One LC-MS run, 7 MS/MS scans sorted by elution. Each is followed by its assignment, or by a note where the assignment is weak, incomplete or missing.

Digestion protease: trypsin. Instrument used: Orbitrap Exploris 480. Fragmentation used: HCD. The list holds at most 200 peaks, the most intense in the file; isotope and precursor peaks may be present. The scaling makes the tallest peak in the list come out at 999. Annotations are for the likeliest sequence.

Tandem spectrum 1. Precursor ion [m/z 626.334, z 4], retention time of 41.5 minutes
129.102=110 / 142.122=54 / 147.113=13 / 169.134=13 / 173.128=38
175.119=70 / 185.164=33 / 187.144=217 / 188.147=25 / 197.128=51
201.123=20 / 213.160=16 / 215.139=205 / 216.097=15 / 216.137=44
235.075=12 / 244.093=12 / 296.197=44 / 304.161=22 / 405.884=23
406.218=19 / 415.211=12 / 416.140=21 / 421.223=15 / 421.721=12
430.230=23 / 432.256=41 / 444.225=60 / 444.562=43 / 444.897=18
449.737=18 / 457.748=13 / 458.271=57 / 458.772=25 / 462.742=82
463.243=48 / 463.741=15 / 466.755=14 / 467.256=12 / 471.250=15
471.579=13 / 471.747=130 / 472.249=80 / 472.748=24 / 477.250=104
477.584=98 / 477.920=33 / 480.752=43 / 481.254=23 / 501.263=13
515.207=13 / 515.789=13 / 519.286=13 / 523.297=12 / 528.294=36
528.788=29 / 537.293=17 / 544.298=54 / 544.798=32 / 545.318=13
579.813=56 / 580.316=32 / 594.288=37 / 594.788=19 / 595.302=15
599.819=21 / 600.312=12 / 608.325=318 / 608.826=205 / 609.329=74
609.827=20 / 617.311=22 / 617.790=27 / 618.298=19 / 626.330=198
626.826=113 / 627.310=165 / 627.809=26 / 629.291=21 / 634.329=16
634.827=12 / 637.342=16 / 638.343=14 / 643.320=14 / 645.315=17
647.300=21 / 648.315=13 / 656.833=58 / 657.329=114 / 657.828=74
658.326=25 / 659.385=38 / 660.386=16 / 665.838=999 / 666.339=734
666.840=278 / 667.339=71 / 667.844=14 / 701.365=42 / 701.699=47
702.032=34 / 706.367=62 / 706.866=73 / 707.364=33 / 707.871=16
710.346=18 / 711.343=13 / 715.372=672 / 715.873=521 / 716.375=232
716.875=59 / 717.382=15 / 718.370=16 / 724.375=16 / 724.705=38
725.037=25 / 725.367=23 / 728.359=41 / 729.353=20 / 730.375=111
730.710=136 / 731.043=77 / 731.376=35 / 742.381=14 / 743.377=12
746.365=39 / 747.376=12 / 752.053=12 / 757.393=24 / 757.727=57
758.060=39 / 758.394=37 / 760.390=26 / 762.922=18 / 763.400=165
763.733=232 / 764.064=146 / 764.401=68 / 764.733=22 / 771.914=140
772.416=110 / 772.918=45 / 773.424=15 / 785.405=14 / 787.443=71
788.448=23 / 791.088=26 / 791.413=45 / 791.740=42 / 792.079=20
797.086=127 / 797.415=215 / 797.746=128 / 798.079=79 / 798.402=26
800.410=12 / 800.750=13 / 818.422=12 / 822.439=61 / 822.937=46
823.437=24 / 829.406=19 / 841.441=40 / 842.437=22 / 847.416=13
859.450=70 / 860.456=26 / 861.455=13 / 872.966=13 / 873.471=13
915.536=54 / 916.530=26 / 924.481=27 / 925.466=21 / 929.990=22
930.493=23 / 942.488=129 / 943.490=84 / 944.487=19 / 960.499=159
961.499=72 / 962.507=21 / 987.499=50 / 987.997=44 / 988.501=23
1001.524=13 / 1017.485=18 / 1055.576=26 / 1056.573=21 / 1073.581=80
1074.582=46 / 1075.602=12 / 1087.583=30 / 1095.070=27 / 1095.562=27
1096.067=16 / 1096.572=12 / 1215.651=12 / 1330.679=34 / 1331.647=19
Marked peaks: none
Top candidate: no reliable match

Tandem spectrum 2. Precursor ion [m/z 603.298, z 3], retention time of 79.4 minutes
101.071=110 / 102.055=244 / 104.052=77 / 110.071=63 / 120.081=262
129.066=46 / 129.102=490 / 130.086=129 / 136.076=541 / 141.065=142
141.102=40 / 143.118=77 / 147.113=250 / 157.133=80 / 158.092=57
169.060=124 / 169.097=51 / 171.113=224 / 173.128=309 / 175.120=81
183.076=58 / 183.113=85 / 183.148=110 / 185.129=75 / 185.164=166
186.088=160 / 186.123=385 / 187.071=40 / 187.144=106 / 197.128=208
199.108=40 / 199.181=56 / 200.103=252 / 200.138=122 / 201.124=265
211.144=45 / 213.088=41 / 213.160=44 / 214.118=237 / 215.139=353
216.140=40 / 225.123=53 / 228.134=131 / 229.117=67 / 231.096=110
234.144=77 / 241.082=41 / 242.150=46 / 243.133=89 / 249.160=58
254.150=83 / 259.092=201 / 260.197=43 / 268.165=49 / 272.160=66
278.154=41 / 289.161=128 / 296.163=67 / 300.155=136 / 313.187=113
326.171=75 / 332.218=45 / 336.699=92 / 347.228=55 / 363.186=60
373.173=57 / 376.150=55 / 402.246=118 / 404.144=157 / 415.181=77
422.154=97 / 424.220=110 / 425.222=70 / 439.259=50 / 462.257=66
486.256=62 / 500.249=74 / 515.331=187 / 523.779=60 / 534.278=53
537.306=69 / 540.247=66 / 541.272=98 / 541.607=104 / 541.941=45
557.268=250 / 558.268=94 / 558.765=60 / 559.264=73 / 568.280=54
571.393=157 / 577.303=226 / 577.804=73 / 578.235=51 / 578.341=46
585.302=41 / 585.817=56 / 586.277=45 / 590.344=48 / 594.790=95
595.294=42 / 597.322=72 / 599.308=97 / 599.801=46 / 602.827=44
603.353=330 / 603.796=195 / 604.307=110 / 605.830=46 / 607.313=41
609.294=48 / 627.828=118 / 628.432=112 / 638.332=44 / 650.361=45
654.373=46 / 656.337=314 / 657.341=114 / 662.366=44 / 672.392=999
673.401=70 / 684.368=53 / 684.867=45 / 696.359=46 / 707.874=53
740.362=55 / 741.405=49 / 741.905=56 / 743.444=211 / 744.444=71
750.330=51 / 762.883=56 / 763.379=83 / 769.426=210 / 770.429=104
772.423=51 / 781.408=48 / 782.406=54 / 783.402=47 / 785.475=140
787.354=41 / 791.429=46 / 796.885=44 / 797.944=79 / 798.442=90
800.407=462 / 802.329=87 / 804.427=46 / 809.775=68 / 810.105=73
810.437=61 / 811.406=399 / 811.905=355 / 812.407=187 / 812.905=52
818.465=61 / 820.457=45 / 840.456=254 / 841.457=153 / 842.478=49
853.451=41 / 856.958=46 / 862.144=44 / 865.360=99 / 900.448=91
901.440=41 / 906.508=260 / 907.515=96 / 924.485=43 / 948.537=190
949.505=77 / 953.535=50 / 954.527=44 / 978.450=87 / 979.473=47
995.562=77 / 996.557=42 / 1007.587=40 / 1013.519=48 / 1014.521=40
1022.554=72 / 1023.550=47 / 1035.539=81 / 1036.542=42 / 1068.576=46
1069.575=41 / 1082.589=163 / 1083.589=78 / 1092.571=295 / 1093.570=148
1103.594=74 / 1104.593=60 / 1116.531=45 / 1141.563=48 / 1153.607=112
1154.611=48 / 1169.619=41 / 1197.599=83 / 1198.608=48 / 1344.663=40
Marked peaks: none
Top candidate: unassigned
Some peaks fit a peptide that may have been co-isolated: ELAQILKEDPTTDIAIVGHTDK/4 at m/z 602.57, with 147.113 is y1 | 243.133 is b2 | 363.186 is y3 | 500.249 is y4 | 557.268 is y5 | 656.337 is y6 | 769.426 is y7 | 840.456 is y8 | 953.535 is y9 | 1169.619 is y11

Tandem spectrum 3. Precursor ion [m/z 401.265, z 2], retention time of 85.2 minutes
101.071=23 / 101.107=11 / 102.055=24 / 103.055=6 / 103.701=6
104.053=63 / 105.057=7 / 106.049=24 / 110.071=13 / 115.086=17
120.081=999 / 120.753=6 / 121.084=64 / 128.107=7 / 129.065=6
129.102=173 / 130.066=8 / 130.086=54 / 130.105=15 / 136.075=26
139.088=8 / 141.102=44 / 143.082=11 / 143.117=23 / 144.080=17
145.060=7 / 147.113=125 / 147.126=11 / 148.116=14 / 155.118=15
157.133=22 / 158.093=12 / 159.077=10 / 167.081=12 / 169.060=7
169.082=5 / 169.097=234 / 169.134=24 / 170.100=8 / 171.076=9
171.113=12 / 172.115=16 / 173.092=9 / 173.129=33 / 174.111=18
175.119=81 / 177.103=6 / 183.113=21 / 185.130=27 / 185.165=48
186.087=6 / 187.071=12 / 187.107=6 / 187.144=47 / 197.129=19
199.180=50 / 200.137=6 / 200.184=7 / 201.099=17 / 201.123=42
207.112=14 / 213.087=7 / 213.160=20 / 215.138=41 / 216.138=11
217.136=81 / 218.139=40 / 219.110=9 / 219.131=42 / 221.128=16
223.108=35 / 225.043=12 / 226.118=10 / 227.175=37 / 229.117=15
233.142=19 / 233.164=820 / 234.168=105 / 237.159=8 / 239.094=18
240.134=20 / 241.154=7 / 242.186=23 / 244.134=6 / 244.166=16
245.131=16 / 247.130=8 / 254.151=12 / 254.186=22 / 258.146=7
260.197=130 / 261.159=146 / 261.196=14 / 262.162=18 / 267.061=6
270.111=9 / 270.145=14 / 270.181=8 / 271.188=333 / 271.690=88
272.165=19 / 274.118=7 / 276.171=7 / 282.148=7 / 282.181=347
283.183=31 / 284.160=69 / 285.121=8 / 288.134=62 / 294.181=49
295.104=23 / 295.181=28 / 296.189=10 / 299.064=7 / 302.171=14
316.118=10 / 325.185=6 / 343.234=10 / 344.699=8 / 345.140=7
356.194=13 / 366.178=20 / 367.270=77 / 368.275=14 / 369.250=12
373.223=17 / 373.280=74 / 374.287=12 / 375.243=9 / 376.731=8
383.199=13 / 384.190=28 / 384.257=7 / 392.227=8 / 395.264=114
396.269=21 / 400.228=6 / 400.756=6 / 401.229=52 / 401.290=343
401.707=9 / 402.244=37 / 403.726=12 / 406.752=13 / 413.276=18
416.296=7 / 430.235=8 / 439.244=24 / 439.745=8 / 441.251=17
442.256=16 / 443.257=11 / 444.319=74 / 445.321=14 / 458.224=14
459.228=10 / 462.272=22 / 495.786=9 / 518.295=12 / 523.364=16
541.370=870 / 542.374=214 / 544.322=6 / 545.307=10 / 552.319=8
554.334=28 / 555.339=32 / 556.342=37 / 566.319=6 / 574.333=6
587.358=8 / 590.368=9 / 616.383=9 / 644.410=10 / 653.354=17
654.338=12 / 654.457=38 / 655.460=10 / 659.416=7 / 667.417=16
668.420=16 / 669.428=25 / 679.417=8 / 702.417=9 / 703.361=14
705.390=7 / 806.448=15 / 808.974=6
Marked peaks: 147.113 is y1 +K | 260.197 is y2 +L | 373.280 is y3 +I | 444.319 is y4 +A | 541.370 is y5 +P | 271.188 is y5++ | 654.457 is y6 +L | 261.159 is b2 +FL | 129.102 is y1-H2O | 130.086 is y1-NH3 | 242.186 is y2-H2O | 233.164 is a2 | 141.102 is int. PA-CO | 157.133 is int. AI-CO | 169.097 is int. PA | 185.130 is int. AI | 199.180 is int. IL-CO | 227.175 is int. IL | 282.181 is int. LPA | 395.264 is int. LPAI | 101.107 is imm. K | 120.081 is imm. F | 121.084 is imm. F isotope | 130.105 is y1-H2O isotope | 148.116 is y1 isotope | 170.100 is int. PA isotope | 200.184 is int. IL-CO isotope | 234.168 is a2 isotope | 262.162 is b2 isotope | 271.690 is y5++ isotope | 283.183 is int. LPA isotope | 374.287 is y3 isotope | 396.269 is int. LPAI isotope | 445.321 is y4 isotope | 542.374 is y5 isotope | 655.460 is y6 isotope
Top candidate: FLPAILK [strong]

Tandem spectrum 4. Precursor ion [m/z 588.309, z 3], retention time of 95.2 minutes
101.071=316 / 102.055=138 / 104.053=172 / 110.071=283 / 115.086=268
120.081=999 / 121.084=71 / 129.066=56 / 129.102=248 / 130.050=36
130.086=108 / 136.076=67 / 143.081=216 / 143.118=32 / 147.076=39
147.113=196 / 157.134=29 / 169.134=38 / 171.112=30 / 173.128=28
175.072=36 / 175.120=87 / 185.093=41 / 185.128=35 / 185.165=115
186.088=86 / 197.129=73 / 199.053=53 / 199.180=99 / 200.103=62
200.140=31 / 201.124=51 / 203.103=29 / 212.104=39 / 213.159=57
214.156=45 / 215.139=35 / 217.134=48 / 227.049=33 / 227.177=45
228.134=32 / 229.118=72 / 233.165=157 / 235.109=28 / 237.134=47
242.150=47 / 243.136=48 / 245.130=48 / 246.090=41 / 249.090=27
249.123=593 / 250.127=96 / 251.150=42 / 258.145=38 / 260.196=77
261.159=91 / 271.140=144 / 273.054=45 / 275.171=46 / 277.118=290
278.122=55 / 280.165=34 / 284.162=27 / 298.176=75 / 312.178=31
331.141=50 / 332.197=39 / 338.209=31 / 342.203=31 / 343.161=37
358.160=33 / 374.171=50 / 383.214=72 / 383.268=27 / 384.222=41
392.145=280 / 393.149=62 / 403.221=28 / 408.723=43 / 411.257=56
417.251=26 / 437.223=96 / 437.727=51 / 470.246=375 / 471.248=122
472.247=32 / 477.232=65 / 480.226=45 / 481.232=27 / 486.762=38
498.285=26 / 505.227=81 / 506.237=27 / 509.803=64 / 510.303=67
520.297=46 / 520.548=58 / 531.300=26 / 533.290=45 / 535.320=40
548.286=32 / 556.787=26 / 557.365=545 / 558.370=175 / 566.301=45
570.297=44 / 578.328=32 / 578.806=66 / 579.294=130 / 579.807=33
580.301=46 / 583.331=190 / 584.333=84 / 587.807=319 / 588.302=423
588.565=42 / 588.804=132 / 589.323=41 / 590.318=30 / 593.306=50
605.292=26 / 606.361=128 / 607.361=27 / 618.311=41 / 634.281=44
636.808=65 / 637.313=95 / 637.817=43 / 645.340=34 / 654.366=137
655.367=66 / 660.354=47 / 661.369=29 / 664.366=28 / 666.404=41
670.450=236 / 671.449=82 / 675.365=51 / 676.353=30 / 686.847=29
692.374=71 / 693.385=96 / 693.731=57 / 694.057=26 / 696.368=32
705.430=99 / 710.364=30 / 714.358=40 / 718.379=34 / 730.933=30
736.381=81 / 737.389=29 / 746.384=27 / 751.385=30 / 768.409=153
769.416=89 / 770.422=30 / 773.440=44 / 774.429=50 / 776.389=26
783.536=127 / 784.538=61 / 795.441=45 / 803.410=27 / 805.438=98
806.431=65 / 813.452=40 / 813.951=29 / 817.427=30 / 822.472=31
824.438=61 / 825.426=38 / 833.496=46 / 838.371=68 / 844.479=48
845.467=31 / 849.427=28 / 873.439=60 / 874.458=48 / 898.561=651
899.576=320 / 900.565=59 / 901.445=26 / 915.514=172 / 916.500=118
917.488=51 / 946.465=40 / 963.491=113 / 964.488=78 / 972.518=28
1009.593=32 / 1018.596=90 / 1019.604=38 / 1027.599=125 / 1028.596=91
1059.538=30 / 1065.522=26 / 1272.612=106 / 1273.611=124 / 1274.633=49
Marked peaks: none
Top candidate: no reliable match
Some peaks fit a peptide that may have been co-isolated: AAQLLNDLHVPFEMNALSAHR/4 at m/z 587.55, with 143.081 is b2 | 175.120 is y1 | 271.140 is b3 | 312.178 is y2 | 383.214 is y3 | 384.222 is b4 | 470.246 is y4 | 583.331 is y5 | 654.366 is y6 | 768.409 is y7 | 1272.612 is y11

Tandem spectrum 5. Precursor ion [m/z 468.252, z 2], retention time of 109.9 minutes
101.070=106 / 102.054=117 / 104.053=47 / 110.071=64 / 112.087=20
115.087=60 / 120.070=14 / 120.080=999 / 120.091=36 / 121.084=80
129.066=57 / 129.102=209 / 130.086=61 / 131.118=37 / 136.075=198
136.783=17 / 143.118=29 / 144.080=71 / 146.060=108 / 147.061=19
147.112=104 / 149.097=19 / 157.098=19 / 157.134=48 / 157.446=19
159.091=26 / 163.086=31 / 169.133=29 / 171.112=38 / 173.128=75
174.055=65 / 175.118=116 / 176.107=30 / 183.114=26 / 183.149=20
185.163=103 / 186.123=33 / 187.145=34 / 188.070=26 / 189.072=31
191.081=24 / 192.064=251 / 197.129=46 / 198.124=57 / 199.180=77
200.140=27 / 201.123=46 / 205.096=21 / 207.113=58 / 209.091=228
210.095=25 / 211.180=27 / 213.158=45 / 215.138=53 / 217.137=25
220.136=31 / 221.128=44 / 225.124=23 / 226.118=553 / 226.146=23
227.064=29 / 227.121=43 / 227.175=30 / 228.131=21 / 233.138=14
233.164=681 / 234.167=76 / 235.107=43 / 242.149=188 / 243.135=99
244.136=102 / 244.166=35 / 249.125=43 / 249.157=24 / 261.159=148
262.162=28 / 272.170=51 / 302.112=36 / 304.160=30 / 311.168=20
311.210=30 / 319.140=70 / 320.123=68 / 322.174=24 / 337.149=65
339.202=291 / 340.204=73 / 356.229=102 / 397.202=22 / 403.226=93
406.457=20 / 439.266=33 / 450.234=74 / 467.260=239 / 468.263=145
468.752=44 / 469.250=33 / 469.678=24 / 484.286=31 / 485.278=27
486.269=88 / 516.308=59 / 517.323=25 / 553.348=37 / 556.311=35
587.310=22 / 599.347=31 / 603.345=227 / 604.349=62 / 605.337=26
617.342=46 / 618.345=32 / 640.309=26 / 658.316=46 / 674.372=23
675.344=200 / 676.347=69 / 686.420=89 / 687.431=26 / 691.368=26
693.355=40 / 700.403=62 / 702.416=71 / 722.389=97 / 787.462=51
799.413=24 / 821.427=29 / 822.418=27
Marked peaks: 147.112 is y1 +K | 822.418 is y7 | 261.159 is b2 +IF | 675.344 is b6 | 129.102 is y1-H2O | 130.086 is y1-NH3 | 658.316 is b6-NH3 | 233.164 is a2 | 101.070 is imm. Q | 120.080 is imm. F | 121.084 is imm. F isotope | 234.167 is a2 isotope | 262.162 is b2 isotope | 676.347 is b6 isotope
Top candidate: IFTNAQNK [weak]

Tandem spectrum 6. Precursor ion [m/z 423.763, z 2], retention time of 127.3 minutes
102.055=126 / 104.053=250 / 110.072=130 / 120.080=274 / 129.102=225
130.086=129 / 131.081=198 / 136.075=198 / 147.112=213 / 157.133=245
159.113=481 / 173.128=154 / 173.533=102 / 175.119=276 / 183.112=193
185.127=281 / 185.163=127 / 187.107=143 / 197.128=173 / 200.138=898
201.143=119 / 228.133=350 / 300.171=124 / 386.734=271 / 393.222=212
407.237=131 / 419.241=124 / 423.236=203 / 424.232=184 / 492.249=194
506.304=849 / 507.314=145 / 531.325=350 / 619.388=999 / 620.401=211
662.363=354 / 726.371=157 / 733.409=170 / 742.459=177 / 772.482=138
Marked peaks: none
Top candidate: no reliable match

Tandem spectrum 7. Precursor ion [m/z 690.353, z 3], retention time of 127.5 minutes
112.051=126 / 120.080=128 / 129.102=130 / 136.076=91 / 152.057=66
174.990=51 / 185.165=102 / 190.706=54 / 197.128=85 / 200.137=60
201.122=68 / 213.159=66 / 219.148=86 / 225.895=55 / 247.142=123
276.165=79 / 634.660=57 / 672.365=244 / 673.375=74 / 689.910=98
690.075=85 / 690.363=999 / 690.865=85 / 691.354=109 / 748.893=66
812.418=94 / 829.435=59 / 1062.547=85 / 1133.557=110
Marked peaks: none
Top candidate: unassigned